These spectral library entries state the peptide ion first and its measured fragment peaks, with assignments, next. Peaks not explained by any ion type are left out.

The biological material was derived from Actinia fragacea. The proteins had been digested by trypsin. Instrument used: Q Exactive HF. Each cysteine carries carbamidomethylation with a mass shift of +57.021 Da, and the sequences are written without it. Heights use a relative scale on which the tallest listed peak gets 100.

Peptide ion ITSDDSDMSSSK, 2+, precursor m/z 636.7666
129.102 [18] y1-H2O
147.112 [10] y1
161.091 [7] int TS-CO
171.075 [7] int TS-H2O
187.143 [56] a2
189.086 [7] int TS
197.127 [7] b2-H2O
203.065 [6] int SD
215.138 [41] b2
318.092 [8] int SDD
321.176 [11] y3
408.207 [20] y4
539.249 [18] y5
654.273 [12] y6
741.302 [18] y7
856.326 [20] y8
971.355 [25] y9
1058.388 [100] y10
1159.433 [62] y11
Assignment confidence: firm

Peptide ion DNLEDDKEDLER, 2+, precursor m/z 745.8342
102.055 [5] imm E
175.118 [25] y1
200.138 [4] int NL-CO
201.122 [2] int DL-CO
202.081 [7] a2
212.065 [9] b2-H2O
213.049 [9] b2-NH3
215.138 [5] int LE-CO
228.133 [4] int NL
229.117 [3] int DL
230.076 [100] b2
231.060 [2] int DD
243.132 [6] int LE
304.160 [7] y2
315.164 [8] a3
325.149 [3] b3-H2O
326.133 [4] b3-NH3
343.159 [20] b3
357.175 [2] int NLE
358.158 [5] int LED
417.243 [28] y3
452.719 [5] y7 2+
455.175 [4] b4-NH3
472.201 [3] b4
473.186 [2] int LEDD
488.195 [2] int EDDK
510.232 [8] y8 2+
532.270 [17] y4
565.748 [9] y9-H2O 2+
574.754 [11] y9 2+
631.295 [21] y10 2+
643.299 [3] y5-H2O
661.311 [22] y5
679.802 [5] y11-NH3 2+
688.315 [15] y11 2+
736.821 [8] prec-H2O 2+
737.318 [17] prec-NH3 2+
789.405 [24] y6
904.431 [21] y7
1001.443 [6] y8-H2O
1019.458 [45] y8
1074.407 [5] b9
1130.488 [10] y9-H2O
1148.499 [47] y9
1261.584 [13] y10
Assignment confidence: firm

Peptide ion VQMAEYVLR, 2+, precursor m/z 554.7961
101.071 [6] imm Q
102.055 [5] imm E
104.053 [7] imm M
136.075 [16] imm Y
175.118 [18] y1
200.138 [5] a2
201.086 [4] int AE
211.107 [21] b2-NH3
228.133 [49] b2
271.175 [4] y2-NH3
288.202 [6] y2
332.126 [4] int MAE
359.174 [3] b3
387.269 [4] y3
496.252 [16] y8-H2O 2+
550.332 [20] y4
679.375 [14] y5
750.411 [38] y6
864.420 [3] y7-NH3
881.451 [100] y7
992.482 [16] y8-NH3
1009.513 [5] y8
Assignment confidence: firm

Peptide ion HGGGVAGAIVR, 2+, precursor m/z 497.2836
110.071 [100] imm H
158.092 [5] y1-NH3
167.092 [6] a2
175.118 [19] y1
195.087 [32] b2
234.098 [5] b3-H2O
242.149 [7] int GAI
252.108 [3] b3
257.160 [4] y2-NH3
309.130 [3] b4
380.201 [4] a5
408.197 [4] b5
479.235 [2] b6
488.275 [9] prec-H2O 2+
515.327 [6] y5
586.365 [10] y6
607.292 [4] b8
685.433 [3] y7
720.376 [2] b9
742.454 [6] y8
799.474 [27] y9
856.495 [66] y10
Assignment confidence: firm